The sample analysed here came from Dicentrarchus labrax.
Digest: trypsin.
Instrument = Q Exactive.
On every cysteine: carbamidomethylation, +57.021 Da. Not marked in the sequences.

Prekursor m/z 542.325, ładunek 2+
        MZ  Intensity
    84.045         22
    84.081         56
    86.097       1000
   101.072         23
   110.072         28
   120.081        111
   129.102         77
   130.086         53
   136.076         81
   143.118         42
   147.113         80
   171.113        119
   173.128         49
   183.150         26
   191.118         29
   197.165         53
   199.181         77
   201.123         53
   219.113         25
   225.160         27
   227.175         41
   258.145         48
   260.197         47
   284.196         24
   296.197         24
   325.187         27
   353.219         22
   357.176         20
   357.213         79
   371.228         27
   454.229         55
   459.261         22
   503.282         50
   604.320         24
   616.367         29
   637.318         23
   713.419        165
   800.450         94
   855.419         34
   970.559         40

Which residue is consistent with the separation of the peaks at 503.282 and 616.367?
Delta = 113.085; match: leucine or isoleucine (L/I) (residue mass 113.084).

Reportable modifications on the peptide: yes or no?
Negative.

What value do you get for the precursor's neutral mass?
A neutral mass of 1082.635 Da follows from (m/z − 1.00728) × 2.

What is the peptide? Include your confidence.
LGLSPLNELK (confidence 99%)

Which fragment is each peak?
{"86.097": "imm(L/I)", "713.419": "y6", "171.113": "b2", "800.450": "y7", "147.113": "y1", "357.213": "y6 2+", "129.102": "y1-H2O", "84.081": "imm(K-NH3)", "454.229": "PLNE internal", "201.123": "LS internal", "130.086": "y1-NH3", "503.282": "y4", "173.128": "LS-CO internal", "258.145": "GLS internal", "260.197": "y2", "143.118": "a2", "970.559": "y9", "616.367": "y5", "371.228": "b4", "325.187": "PLN internal", "284.196": "b3", "353.219": "b4-H2O", "84.045": "imm(E-H2O)", "357.176": "LNE internal"}

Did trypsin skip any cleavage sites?
None present.

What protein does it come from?
Tpd52 like 2b (tpd52l2b, A0A8C4DPD1), residues 85 to 94.

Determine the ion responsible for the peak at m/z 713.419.
m/z: 713.419 | Ion: y6 | Description: the last 6 residues (PLNELK), charge 1+